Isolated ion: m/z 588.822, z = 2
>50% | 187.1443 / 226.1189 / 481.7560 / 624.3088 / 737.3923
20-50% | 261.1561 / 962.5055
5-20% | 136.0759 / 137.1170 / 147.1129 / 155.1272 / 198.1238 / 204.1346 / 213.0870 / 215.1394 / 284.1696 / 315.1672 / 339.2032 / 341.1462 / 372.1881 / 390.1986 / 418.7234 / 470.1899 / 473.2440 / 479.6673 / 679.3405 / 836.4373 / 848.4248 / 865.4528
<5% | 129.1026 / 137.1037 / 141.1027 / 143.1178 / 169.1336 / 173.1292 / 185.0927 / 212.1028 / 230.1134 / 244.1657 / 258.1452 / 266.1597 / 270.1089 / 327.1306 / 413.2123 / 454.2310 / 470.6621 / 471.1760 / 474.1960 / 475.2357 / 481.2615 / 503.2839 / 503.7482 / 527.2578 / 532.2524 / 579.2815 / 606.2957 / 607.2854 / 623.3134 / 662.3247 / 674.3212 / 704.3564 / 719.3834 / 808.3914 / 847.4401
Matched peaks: {"155.1272": "y(1)", "284.1696": "y(2)", "413.2123": "y(3)", "527.2578": "y(4)", "624.3088": "y(5)", "737.3923": "y(6)", "865.4528": "y(7)", "962.5055": "y(8)", "481.7560": "y(8)++", "215.1394": "b(2)", "137.1170": "y(1)-H2O", "266.1597": "y(2)-H2O", "606.2957": "y(5)-H2O", "607.2854": "y(5)-NH3", "719.3834": "y(6)-H2O", "847.4401": "y(7)-H2O", "848.4248": "y(7)-NH3", "473.2440": "y(8)-NH3++", "187.1443": "a(2)", "198.1238": "int PQ-CO", "212.1028": "int PN", "226.1189": "int PQ", "339.2032": "int LPQ", "341.1462": "int PNE", "454.2310": "int LPNE", "470.1899": "int PNEE", "679.3405": "int PQLPNE"}
Assignment: TLPQLPNEEK[+8.0142]
Posterior probability: 99%
Elemental formula: C45[13C]6H85N11[15N]2O18
Calculated monoisotopic mass: 1175.6278 Da
Share of listed intensity explained: 74%
Protein: Centrosomal protein of 170 kDa (CEP170, Q5SW79)
Location: 644-653
Protein's organism: Homo sapiens
Measured neutral mass: 1175.629 Da

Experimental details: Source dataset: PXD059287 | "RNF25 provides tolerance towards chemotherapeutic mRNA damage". The sample material stems from Homo sapiens. The study asks how cells tolerate RNA damage caused by the chemotherapeutic nucleoside analogue azacytidine, and identifies RNF25 as a resistance factor and GCN1/GCN2 as mediators of the integrated stress response. Triple-SILAC-labelled HAP1 cells of different genotypes (control AAVS, RNF25, GCN1 or GCN2 knockout) were treated with cytidine or azacytidine for 4 hours. Labels were pooled, and ubiquitylome (diGly) and phosphoproteome enrichments were analysed. Recorded for this sample: strain: HAP1; material: cells; dose: 5 µM; time: 4 hours; extract: diGly (ubiquitin remnant) peptide enrichment. The peptides result from digestion with trypsin. For these measurements the instrument was Q Exactive Plus and fragmentation was done by HCD.